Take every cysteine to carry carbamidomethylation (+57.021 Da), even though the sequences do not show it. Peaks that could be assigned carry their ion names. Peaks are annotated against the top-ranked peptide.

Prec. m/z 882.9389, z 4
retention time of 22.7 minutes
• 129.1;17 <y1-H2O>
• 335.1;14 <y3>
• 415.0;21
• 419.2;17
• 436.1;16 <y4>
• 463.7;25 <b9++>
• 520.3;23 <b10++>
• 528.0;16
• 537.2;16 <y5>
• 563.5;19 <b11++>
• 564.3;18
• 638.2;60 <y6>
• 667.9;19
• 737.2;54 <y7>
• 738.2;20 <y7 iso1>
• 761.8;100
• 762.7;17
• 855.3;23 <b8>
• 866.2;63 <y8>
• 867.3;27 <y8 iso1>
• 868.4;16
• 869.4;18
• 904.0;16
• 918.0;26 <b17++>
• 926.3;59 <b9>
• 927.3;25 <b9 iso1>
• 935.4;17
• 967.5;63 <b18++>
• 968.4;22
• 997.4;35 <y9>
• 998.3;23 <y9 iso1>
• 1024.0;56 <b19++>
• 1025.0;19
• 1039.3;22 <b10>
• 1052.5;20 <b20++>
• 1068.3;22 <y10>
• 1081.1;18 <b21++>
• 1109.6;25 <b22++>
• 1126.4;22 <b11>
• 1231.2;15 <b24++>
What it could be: {"TERPVNSAAISPIM[Oxidation]DHVVLGGGQDAMEVTTTSTK": 0.99}
Mods: oxidation on M14; Cleavages seen: 18 of 33; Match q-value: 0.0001; Protein: Eukaryotic translation initiation factor 3 subunit I (eIF3i, O02195); Protein positions: 230-263; Neutral mass: 3527.726 Da; Order taken from the database: T1-A8, P12-V17, Q23-D24, S32-K34

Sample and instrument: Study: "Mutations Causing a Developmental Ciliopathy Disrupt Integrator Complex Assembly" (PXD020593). Species in the dataset: Drosophila melanogaster and Homo sapiens. Sample conditions: strain: S2. Enzyme used for proteolysis: trypsin. Spectra from Orbitrap Fusion. The fragment scans are low resolution (about ±0.5 m/z).